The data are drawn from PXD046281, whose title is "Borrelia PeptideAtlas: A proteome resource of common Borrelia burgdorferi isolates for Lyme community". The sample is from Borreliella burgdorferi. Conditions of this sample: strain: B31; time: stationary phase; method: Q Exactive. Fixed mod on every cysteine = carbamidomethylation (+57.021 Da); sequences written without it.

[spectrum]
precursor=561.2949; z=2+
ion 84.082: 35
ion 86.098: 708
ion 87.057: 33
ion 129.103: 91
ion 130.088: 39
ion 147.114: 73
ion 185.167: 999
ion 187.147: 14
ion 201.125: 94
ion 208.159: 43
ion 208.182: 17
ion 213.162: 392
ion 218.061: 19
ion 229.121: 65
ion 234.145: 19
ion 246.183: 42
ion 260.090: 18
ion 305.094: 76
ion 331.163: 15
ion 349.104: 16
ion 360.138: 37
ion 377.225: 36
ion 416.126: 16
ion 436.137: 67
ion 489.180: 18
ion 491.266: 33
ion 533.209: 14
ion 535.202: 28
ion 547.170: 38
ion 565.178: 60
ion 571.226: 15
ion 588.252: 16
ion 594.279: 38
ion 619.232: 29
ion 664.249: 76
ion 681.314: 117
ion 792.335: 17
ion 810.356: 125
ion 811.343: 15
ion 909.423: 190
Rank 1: none found
Measured neutral mass: 1120.575 Da